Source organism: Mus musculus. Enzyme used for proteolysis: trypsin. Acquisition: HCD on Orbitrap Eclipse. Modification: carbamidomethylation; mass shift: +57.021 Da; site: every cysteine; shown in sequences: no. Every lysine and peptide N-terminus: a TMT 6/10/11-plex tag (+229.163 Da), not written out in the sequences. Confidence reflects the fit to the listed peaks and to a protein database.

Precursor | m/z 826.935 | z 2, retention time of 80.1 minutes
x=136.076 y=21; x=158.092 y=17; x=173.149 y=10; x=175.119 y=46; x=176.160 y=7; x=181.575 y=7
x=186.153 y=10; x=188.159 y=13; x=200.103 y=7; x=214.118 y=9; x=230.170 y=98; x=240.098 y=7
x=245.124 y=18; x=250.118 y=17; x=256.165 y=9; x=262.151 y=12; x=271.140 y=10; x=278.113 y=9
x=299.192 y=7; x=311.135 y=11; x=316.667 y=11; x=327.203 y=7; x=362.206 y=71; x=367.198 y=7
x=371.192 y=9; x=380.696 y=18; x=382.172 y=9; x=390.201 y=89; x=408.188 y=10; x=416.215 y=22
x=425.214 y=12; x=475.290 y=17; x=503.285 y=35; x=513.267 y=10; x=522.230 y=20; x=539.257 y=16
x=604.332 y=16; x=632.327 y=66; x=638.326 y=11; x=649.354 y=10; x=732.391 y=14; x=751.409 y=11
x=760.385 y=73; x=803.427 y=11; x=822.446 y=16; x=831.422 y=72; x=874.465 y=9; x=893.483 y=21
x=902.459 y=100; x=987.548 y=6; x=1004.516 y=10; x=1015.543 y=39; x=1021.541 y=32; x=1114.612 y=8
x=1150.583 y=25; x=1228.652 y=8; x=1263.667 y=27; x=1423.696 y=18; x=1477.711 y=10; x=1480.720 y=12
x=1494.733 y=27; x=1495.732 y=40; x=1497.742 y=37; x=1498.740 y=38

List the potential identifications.
CLEQAALVNYSR
Confidence in the match: 99%

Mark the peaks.
m/z 902.459: b6
m/z 230.170: intact tag
m/z 390.201: b1
m/z 760.385: b4
m/z 831.422: b5
m/z 362.206: a1
m/z 632.327: b3
m/z 175.119: y1
m/z 1015.543: b7
m/z 503.285: b2
m/z 1021.541: y9
m/z 1263.667: y11
m/z 1150.583: y10
m/z 893.483: y8
m/z 136.076: Imm-Y
m/z 522.230: y4-NH3
m/z 245.124: y2-NH3
m/z 250.118: int(NY-CO)
m/z 158.092: y1-NH3
m/z 475.290: a2
m/z 822.446: y7
m/z 604.332: a3
m/z 539.257: y4
m/z 732.391: a4
m/z 425.214: y3
m/z 262.151: y2
m/z 751.409: y6
m/z 638.326: y5
m/z 803.427: a5
m/z 1004.516: y9-NH3
m/z 271.140: int(QAA)
m/z 408.188: y3-NH3
m/z 371.192: int(LEQ)
m/z 256.165: int(AAL)
m/z 278.113: int(NY)
m/z 214.118: int(VN)
m/z 874.465: a6
m/z 1114.612: b8
m/z 1228.652: b9
m/z 200.103: int(QA)
m/z 327.203: int(LVN)
m/z 987.548: a7